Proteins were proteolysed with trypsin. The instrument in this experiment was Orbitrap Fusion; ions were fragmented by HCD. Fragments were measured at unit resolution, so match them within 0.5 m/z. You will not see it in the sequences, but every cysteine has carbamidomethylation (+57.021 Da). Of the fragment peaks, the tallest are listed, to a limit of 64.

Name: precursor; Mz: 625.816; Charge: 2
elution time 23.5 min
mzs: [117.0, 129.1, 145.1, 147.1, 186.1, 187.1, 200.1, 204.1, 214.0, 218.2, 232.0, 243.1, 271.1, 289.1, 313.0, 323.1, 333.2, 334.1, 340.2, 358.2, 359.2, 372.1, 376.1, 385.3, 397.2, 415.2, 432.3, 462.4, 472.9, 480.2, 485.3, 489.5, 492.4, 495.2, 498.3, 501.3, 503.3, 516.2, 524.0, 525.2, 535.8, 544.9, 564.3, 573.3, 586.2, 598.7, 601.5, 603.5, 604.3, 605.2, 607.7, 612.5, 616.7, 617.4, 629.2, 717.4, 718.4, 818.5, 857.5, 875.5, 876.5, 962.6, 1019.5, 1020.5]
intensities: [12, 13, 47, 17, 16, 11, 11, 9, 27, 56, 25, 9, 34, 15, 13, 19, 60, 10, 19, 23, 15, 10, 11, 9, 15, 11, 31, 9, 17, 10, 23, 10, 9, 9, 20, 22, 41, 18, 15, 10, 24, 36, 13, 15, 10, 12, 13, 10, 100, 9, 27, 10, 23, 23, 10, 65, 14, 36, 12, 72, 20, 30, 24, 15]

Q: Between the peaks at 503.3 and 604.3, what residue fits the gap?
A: A residue mass of 101.0, that of threonine (T), matches the observed gap of 101.0.

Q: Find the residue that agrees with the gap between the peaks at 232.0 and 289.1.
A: A residue mass of 57.0, that of glycine (G), matches the observed gap of 57.1.

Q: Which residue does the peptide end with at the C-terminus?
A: Lysine, K.

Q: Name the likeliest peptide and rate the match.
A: SGSGSGTITAVDAK
ID confidence: 99%

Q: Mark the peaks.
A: {"a2": 117.0, "y1-H2O": 129.1, "b2": 145.1, "y1": 147.1, "a3": 204.1, "b3-H2O": 214.0, "y2": 218.2, "b3": 232.0, "b4-H2O": 271.1, "b4": 289.1, "y3": 333.2, "b5-H2O": 358.2, "b5": 376.1, "b6-H2O": 415.2, "y4": 432.3, "y5-H2O": 485.3, "y5": 503.3, "b7-H2O": 516.2, "y6": 604.3, "y6 13C": 605.2, "b8-H2O": 629.2, "y7": 717.4, "y7 13C": 718.4, "y8": 818.5, "y9-H2O": 857.5, "y9": 875.5, "y9 13C": 876.5, "y10": 962.6, "y11": 1019.5, "y11 13C": 1020.5}